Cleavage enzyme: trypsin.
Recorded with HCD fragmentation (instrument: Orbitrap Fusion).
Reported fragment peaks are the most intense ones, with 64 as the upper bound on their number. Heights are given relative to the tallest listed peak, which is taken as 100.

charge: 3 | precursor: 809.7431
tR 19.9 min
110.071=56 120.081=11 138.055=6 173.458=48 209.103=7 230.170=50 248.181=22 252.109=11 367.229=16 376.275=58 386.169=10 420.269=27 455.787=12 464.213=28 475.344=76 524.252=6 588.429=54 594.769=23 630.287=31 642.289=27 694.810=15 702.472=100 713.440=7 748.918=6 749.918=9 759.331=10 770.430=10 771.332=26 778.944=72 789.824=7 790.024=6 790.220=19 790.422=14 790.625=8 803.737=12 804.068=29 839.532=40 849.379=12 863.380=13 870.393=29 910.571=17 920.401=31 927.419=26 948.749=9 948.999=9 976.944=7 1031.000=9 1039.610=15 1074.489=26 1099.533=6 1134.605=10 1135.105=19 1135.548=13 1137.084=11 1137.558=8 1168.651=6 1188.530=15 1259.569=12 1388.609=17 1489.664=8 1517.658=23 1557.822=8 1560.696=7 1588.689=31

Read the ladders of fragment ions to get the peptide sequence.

The precursor is at m/z 809.7431, its charge is 3+, and its neutral mass is 2426.207 Da.

y ions read from the C-terminal end; the starting point is water plus a proton (19.018):
y1 376.275: +357.257 = K(+229.16)
y2 475.344: +99.069 = V
y3 588.429: +113.085 = L/I
y4 702.472: +114.043 = N
y5 839.532: +137.060 = H
y6 910.571: +71.039 = A
y7 1039.610: +129.039 = E
y8 1168.651: +129.041 = E
y 1557.822: +389.171 = an unread stretch
Gap between the last y ion and the whole peptide (MH+): 869.39 = an unread stretch

Reading from the N-terminal end, the b series starts at a proton (1.007):
b1 367.229: +366.222 = H with the terminal +229.16
b3 642.289: +275.060 = a gap that fits C(+57.02) + D (order open)
b4 771.332: +129.043 = E
b5 870.393: +99.061 = V
b6 927.419: +57.026 = G
b7 1074.489: +147.070 = F
b8 1188.530: +114.041 = N
b9 1259.569: +71.039 = A
b10 1388.609: +129.040 = E
b11 1517.658: +129.049 = E
b12 1588.689: +71.031 = A

These singly charged ions give only part of the sequence: [+229.1629]-H{275.060}EVGFNAEEAHNLVK[+229.1629]. I and L are not distinguished.

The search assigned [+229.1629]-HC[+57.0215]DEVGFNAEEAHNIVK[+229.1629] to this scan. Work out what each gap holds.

275.060 = C[+57.0215]D (calculated 275.058)
Whole peptide: calculated 2426.205 Da, measured 2426.207.

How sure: very strong, 99%
Matched peaks: 110.071 -> imm(H) | 120.081 -> imm(F) | 209.103 -> AH internal | 230.170 -> intact tag | 252.109 -> HN internal | 367.229 -> b_1 | 376.275 -> y_1 | 386.169 -> b_4^2 | 420.269 -> y_5^2 | 455.787 -> y_6^2 | 464.213 -> b_6^2 | 475.344 -> y_2 | 588.429 -> y_3 | 594.769 -> b_8^2 | 630.287 -> b_9^2 | 642.289 -> b_3 | 694.810 -> b_10^2 | 702.472 -> y_4 | 759.331 -> b_11^2 | 771.332 -> b_4 | 803.737 -> parent-H2O^3 | 804.068 -> parent-NH3^3 | 839.532 -> y_5 | 863.380 -> b_13^2 | 870.393 -> b_5 | 910.571 -> y_6 | 920.401 -> b_14^2 | 927.419 -> b_6 | 976.944 -> b_15^2 | 1031.000 -> y_16^2 | 1039.610 -> y_7 | 1074.489 -> b_7 | 1168.651 -> y_8 | 1188.530 -> b_8 | 1259.569 -> b_9 | 1388.609 -> b_10 | 1489.664 -> a_11 | 1517.658 -> b_11 | 1557.822 -> y_12 | 1560.696 -> a_12 | 1588.689 -> b_12